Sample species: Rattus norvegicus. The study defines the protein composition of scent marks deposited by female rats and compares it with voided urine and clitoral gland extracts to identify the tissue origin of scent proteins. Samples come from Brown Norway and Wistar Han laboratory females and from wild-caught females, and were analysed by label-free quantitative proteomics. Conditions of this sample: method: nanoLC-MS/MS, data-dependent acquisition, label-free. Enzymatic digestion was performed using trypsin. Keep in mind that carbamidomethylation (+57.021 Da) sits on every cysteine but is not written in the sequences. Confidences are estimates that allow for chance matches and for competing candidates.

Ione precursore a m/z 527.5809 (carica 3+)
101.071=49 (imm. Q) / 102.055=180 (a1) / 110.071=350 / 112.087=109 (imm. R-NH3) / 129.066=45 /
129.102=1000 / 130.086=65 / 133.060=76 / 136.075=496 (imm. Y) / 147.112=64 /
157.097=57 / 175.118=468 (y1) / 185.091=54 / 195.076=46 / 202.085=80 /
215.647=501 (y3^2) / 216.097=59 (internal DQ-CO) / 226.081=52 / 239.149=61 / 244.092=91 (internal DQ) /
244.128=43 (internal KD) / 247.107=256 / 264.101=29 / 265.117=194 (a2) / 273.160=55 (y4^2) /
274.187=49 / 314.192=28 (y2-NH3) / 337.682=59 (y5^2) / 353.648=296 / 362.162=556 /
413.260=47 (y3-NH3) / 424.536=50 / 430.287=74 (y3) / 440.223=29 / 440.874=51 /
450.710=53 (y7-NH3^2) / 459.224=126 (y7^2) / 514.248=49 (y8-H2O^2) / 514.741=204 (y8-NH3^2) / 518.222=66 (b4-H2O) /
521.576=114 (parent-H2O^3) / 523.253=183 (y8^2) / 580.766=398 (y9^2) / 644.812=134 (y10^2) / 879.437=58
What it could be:
1. EYKDQNEEDVRR	99%
Chemical formula: C64H101N21O26
Monoisotopic mass: 1579.7227 Da
Error: -1.1 ppm
Share of listed intensity explained: 53%
Bonds covered: 8 of 11
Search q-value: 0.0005
Protein: Cathepsin S (Ctss, A0ABK0LWY8)
Protein positions: 47-58
Observed mass: 1579.721 Da
Residues the ladder does not order: E1-Y2, N6-E7, V10-R11